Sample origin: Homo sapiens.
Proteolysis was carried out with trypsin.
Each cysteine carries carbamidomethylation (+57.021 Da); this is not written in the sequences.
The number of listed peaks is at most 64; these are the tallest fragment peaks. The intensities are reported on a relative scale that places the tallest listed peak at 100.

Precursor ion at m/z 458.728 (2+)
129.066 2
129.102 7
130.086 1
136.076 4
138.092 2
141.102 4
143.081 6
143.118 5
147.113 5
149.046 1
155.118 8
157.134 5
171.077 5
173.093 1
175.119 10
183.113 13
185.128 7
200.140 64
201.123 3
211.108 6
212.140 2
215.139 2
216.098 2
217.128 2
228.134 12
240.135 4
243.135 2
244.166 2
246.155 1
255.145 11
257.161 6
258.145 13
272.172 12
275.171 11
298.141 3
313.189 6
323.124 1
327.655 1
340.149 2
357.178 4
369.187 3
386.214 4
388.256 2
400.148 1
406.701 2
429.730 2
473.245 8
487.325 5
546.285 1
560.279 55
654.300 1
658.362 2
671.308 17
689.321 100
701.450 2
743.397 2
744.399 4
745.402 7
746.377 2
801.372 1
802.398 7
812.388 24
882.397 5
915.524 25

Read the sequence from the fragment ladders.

At charge 2+, a precursor m/z of 458.728 gives a neutral mass of 915.441 Da.

From the C-terminus, the y series, with water plus one proton (19.018) as its origin:
y1 175.119: +156.101 = R
y2 272.172: +97.053 = P
y3 386.214: +114.042 = N
y4 473.245: +87.031 = S
y5 560.279: +87.034 = S
y6 689.321: +129.042 = E
y7 802.398: +113.077 = L/I
MH+ minus the last y ion: 114.05 = N

Start at 1.007 (a proton) and follow the b series from the N-terminus:
b2 228.134: +227.127 = a gap that could be A + R, or L/I + N, or Q + V
b3 357.178: +129.044 = E

We match the spectrum to NLESSNPR, calculated mass 915.441 Da. The masses do not tell L from I, so that choice is not read from the ladders.

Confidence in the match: 99%
Labelled peaks:
175.119: y1+
272.172: y2+
386.214: y3+
473.245: y4+
560.279: y5+
689.321: y6+
802.398: y7+
228.134: b2+
357.178: b3+
255.145: y2-NH3+
369.187: y3-NH3+
671.308: y6-H2O+
211.108: b2-NH3+
340.149: b3-NH3+
200.140: a2+
215.139: internal LE-CO
243.135: internal LE